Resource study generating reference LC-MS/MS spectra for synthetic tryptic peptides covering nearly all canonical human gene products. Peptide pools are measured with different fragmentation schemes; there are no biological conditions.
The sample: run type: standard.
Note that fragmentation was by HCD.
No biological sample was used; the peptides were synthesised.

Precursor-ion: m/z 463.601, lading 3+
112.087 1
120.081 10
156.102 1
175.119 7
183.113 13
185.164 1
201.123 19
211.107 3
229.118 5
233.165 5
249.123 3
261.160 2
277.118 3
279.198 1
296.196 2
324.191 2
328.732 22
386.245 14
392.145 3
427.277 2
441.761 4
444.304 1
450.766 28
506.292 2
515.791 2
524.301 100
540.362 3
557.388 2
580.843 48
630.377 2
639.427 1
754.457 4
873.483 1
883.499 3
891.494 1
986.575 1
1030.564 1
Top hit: EVIFEDVLLRR
Reliability: secure, 99%
Monoisotopic mass: 1387.7823 Da | Explained intensity: 93% | Observed mass: 1387.781 Da | Order not shown by the fragments: L9-R10
Identified fragments: 112.09 imm R-NH3, 120.08 imm F, 175.12 y1+, 201.12 a2+, 211.11 b2-H2O+, 229.12 b2+, 233.17 internal-IF-CO, 249.12 internal-FE-CO, 261.16 internal-IF, 277.12 internal-FE, 279.20 y4++, 324.19 b3-H2O+, 328.73 y5++, 386.25 y6++, 392.15 internal-FED, 427.28 y3-NH3+, 441.76 y7-H2O++, 444.30 y3+, 450.77 y7++, 515.79 y8-NH3++, 524.30 y8++, 540.36 y4-NH3+, 557.39 y4+, 580.84 y9++, 630.38 y10++, 639.43 y5-NH3+, 754.46 y6-NH3+, 883.50 y7-NH3+, 1030.56 y8-NH3+